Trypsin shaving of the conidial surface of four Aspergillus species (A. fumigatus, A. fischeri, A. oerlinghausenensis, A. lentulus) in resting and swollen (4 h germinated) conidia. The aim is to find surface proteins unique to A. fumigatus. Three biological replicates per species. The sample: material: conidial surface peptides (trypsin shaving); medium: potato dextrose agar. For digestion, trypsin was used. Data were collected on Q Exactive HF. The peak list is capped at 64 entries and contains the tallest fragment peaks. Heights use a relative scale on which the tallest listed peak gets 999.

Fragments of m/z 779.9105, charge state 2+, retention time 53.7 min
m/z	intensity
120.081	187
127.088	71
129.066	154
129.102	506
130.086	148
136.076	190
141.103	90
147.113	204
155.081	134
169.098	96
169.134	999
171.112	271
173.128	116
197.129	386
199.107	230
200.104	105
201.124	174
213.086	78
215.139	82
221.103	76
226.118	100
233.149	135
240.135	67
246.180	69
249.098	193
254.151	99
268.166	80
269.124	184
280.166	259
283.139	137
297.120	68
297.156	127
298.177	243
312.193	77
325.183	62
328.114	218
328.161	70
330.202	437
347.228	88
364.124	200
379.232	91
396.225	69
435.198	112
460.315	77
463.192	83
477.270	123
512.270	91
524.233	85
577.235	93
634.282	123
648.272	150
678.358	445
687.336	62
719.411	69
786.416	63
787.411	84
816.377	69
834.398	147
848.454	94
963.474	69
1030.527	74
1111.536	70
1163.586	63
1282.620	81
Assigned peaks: 233.149 -> y2 | 330.202 -> y3 | 477.270 -> y4 | 719.411 -> y6 | 848.454 -> y7 | 963.474 -> y8 | 1163.586 -> y10 | 129.066 -> b2 | 200.104 -> b3 | 297.156 -> b4 | 396.225 -> b5 | 215.139 -> y2-H2O | 312.193 -> y3-H2O | 120.081 -> imm F
Call: GAAPVTVDEKNFPTL
Reliability: confident, 99%
Modified residues: none
Explained intensity: 18%
Backbone bonds with an ion: 10 of 14
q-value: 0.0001
Neutral mass: 1557.806 Da
Specificity: one end was not made by the enzyme